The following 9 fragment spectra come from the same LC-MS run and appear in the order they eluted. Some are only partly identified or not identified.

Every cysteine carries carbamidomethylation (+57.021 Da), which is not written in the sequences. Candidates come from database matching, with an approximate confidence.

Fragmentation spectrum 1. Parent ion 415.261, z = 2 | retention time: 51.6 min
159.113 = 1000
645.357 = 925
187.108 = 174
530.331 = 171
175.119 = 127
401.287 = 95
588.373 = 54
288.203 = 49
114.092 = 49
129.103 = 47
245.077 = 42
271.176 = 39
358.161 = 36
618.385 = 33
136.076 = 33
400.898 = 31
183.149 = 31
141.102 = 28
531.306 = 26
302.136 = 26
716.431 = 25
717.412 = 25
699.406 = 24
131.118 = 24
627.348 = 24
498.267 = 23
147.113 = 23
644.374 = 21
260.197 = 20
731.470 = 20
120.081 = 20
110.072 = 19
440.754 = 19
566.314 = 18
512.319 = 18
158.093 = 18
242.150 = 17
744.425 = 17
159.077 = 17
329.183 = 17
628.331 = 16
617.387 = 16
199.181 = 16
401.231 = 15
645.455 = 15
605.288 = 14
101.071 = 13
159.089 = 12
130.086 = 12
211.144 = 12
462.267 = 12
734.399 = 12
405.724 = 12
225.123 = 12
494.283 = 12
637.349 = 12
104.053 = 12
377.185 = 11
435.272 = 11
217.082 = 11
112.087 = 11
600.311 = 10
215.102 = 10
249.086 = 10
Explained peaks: 101.071: imm(Q), 129.103: y1-H2O, 130.086: y1-NH3, 147.113: y1, 225.123: b2-NH3, 242.150: b2, 260.197: y2, 329.183: b3, 588.373: y5, 699.406: y6-NH3, 716.431: y6
Sequence: IQSLQLK [favoured] or LQQLSLK [outside chance]
Different peptides fit this precursor.
Likely interfering peptide: SVDEIIR, charge 2, m/z 416.23; its peaks: 175.119: y1, 187.108: b2, 288.203: y2, 302.136: b3, 401.287: y3, 530.331: y4, 645.357: y5, 744.425: y6

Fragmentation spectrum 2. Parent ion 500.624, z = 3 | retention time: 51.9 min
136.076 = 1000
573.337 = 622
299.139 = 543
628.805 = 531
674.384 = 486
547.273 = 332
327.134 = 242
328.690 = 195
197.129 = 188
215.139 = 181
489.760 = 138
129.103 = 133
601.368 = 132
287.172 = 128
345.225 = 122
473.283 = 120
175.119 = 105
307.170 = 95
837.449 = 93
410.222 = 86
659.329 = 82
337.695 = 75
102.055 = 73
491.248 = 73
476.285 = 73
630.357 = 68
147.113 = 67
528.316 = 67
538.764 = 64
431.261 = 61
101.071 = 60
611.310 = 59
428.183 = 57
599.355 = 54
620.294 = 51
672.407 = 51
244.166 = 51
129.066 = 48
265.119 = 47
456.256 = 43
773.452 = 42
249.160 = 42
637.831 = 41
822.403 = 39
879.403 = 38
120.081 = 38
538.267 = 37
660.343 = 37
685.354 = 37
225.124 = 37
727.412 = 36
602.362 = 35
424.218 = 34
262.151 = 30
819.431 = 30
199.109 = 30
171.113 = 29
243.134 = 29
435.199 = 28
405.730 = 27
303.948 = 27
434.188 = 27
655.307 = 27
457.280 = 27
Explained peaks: 101.071: imm(Q), 129.103: y1-H2O, 147.113: y1, 287.172: b3, 405.730: b9-H2O++, 431.261: y5, 457.280: b5, 528.316: b6, 599.355: b7, 601.368: y7, 672.407: y8, 727.412: b8, 773.452: y9
Sequence: KGTGIAAQTAGIAAAAK [probable]
Monoisotopic mass: 1498.8467 Da
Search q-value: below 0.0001
Likely interfering peptide: YYTPTISR, charge 2, m/z 500.76; its peaks: 175.119: y1, 262.151: y2, 327.134: b2, 428.183: b3, 476.285: y4, 573.337: y5, 674.384: y6, 837.449: y7

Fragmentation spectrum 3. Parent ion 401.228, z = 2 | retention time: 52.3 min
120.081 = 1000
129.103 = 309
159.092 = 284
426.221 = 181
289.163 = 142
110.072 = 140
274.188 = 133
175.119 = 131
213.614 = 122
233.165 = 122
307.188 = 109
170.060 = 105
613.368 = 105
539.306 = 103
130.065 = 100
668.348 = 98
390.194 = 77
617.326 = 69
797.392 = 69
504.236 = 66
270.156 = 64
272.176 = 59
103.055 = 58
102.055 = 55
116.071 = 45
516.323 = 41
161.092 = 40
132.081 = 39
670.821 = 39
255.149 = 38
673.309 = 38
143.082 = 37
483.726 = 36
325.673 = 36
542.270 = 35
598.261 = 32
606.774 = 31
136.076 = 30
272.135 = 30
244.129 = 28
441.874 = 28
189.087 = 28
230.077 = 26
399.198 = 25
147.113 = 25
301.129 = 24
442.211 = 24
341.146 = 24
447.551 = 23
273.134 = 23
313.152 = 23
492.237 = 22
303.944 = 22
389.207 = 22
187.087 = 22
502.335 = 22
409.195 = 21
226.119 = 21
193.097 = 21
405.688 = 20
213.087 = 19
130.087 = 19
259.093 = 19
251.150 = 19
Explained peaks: 161.092: a2, 175.119: y1, 189.087: b2, 307.188: y5++, 613.368: y5
Sequence: STPDLLR [uncertain]

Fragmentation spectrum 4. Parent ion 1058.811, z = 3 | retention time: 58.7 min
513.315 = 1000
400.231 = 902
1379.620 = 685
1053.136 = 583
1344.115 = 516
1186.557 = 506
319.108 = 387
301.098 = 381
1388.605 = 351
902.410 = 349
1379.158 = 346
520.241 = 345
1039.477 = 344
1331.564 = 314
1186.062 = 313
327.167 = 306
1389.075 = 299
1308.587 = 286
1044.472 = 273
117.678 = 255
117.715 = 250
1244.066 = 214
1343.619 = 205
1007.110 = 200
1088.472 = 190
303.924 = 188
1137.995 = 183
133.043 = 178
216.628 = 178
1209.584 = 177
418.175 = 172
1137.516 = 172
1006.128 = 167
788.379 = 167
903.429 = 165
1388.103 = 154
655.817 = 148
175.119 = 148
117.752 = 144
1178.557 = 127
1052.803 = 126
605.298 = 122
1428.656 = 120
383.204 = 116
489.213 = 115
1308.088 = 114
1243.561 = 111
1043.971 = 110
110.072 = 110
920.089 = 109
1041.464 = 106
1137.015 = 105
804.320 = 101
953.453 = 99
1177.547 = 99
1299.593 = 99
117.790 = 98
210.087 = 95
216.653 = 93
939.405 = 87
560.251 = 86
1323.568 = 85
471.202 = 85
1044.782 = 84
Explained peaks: 110.072: imm(H), 133.043: imm(C(cam)), 175.119: y1, 301.098: b3-H2O, 319.108: b3, 383.204: y3-NH3, 400.231: y3, 418.175: b4, 471.202: b5-H2O, 489.213: b5, 513.315: y4, 520.241: y8++, 560.251: b6, 605.298: y10++, 655.817: y11++, 788.379: y6, 804.320: b8, 902.410: y7, 1006.128: y25+++, 1039.477: y8, 1043.971: y17++, 1052.803: precursor-H2O+++, 1053.136: precursor-NH3+++, 1088.472: b10, 1137.015: b20++, 1137.516: b20++ 13C, 1177.547: y19-NH3++, 1186.062: y19++, 1186.557: y19++ 13C, 1209.584: y10, 1243.561: y20++, 1244.066: y20++ 13C, 1299.593: y21-NH3++, 1308.088: y21++, 1308.587: y21++ 13C, 1331.564: b23++, 1343.619: y22++, 1344.115: y22++ 13C, 1388.103: b24++, 1388.605: b24++ 13C, 1428.656: y24++
Sequence: GTCVAAEDQRPINYCETGLHNCDIPQR [secure]
Monoisotopic mass: 3173.4077 Da
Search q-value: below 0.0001

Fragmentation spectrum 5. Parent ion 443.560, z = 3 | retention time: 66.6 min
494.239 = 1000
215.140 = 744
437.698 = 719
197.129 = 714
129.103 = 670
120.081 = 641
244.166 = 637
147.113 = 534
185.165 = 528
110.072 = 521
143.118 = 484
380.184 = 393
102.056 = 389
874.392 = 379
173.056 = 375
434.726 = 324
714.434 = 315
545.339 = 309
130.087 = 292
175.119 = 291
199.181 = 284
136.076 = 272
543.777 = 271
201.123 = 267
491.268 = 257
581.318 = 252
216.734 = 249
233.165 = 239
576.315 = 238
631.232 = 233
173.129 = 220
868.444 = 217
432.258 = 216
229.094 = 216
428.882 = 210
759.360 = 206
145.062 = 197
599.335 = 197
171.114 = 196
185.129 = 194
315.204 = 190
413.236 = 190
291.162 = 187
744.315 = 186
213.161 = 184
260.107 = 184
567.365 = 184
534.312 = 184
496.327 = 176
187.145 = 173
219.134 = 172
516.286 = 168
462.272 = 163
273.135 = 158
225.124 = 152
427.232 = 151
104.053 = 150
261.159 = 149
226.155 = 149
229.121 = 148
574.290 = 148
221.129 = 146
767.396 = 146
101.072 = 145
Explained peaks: 102.056: a1, 110.072: imm(H), 120.081: imm(F), 129.103: y1-H2O, 130.087: y1-NH3, 147.113: y1, 215.140: a2, 225.124: b2-H2O, 226.155: y2-H2O, 244.166: y2, 315.204: y3, 380.184: y6++, 437.698: y7++, 462.272: y4, 494.239: y8++, 543.777: y9++, 599.335: y5, 759.360: y6, 874.392: y7
Sequence: ELVLDCHFAPK [secure]
Monoisotopic mass: 1327.6595 Da
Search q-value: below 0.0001

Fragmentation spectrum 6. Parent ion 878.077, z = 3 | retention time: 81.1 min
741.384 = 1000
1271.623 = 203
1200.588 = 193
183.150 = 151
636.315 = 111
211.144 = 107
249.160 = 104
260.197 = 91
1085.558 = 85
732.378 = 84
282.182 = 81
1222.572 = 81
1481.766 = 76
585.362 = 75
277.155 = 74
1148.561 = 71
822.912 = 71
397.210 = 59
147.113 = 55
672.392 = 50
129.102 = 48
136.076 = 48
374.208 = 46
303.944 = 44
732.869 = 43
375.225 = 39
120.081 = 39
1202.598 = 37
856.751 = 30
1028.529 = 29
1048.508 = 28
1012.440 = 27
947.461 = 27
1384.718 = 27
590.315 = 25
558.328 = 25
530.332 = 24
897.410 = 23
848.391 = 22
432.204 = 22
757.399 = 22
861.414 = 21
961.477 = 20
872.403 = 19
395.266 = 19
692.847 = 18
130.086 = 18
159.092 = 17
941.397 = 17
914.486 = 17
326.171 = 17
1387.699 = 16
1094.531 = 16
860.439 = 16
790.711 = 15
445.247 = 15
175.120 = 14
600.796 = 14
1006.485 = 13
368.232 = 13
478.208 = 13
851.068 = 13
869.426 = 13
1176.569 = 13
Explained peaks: 120.081: imm(F), 129.102: y1-H2O, 130.086: y1-NH3, 147.113: y1, 159.092: imm(W), 590.315: y5, 790.711: y20+++, 848.391: b7, 872.403: precursor-NH3+++, 947.461: b8, 961.477: y8, 1048.508: y9, 1094.531: b9, 1176.569: y10
Sequence: FDGWDKVVFNTM(+15.99)QSGQWGKEEK [probable]
Monoisotopic mass: 2631.2064 Da
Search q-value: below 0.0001

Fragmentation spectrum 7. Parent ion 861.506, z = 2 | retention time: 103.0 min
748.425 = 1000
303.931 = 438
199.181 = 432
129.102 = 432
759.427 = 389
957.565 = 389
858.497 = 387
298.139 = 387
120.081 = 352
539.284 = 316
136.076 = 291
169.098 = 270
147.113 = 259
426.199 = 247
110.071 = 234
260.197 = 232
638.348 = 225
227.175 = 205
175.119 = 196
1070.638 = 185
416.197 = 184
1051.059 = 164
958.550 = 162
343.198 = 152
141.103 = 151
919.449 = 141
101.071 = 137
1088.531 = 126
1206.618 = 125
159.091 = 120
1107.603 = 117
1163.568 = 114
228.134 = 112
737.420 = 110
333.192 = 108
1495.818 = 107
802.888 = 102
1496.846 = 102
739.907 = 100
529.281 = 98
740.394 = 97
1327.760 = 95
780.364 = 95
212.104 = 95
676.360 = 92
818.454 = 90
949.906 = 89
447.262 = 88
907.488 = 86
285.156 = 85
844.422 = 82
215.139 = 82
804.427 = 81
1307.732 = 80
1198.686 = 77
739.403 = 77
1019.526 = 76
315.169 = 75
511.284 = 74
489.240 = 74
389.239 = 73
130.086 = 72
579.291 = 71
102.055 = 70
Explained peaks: 101.071: imm(Q), 102.055: imm(E), 129.102: y1-H2O, 130.086: y1-NH3, 147.113: y1, 199.181: a2, 227.175: b2, 260.197: y2, 298.139: int PAE, 389.239: y3, 426.199: int PAEQ, 539.284: int PAEQL, 638.348: int PAEQLV, 739.403: y14-H2O++, 739.907: y14-NH3++, 748.425: y14++, 759.427: y7, 858.497: y8, 957.565: y9, 1070.638: y10, 1198.686: y11, 1327.760: y12, 1495.818: y14
Sequence: IIPAEQLVVGDVVEIK [secure]
Monoisotopic mass: 1720.9975 Da
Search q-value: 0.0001

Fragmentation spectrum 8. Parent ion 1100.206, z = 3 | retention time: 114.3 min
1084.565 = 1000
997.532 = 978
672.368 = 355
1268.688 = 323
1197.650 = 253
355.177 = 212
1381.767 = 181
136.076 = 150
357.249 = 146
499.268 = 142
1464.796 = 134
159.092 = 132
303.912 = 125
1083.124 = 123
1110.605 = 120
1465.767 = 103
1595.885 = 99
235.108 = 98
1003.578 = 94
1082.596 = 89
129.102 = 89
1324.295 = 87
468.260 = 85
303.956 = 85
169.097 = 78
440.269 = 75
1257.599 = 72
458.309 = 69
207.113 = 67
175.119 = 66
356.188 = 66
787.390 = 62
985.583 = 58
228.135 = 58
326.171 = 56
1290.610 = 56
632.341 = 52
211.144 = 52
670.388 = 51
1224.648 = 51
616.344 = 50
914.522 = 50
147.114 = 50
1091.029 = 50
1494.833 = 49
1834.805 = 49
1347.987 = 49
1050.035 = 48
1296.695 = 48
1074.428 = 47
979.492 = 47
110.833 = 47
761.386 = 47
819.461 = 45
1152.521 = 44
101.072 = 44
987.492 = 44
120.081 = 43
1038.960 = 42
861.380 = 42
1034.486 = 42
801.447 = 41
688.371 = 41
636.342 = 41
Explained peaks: 120.081: imm(F), 129.102: y1-H2O, 136.076: imm(Y), 147.114: y1, 159.092: imm(W), 207.113: a2, 235.108: b2, 326.171: int PLD, 355.177: int PAW, 468.260: int IPAW, 499.268: y10++, 672.368: y7, 787.390: y8, 861.380: b14++, 997.532: y10, 1074.428: b9, 1110.605: y11, 1296.695: y12, 1464.796: y14, 1834.805: b15
Sequence: YAYDGEDFIEFNKEIPAWIPLDPAAANTK [probable]
Monoisotopic mass: 3297.5870 Da
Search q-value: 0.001

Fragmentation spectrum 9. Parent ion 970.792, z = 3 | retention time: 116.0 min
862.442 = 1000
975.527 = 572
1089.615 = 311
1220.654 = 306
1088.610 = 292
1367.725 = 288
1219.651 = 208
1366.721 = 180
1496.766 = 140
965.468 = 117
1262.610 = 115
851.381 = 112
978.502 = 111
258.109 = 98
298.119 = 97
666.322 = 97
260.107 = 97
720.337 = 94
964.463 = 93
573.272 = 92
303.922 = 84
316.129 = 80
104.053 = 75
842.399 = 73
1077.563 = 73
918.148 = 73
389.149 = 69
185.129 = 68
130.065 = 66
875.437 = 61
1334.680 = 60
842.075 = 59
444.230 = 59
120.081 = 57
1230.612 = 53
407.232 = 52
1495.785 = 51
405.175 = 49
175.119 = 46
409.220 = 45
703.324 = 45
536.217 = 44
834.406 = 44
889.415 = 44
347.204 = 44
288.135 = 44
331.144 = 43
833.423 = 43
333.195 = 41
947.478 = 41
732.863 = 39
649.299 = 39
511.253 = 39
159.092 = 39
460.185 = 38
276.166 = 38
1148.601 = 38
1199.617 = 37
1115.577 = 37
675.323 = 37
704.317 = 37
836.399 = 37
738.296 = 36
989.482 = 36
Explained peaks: 120.081: imm(F), 159.092: imm(W), 288.135: a2, 298.119: b2-H2O, 316.129: b2, 407.232: y3, 842.075: y23+++, 875.437: y7, 989.482: y8, 1262.610: y23++
Sequence: EWAPGAEGVFLTGEFSGWNPFSHPYK [uncertain]
Likely interfering peptide: LAMQEFMILPVGAESFR, charge 2, m/z 970.00; its peaks: 175.119: y1, 185.129: b2, 409.220: y3, 444.230: b4, 573.272: b5, 666.322: y6, 720.337: b6, 851.381: b7, 862.442: y8, 964.463: b8, 975.527: y9, 1088.610: y10, 1219.651: y11, 1366.721: y12

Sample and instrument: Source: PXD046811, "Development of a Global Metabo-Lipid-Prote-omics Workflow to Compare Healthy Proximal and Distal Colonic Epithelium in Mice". The analysed material came from Mus musculus. Conditions of this sample: genotype: wild type; health: healthy. The enzyme used for digestion was trypsin. Instrument: Q Exactive HF-X (fragmentation by HCD).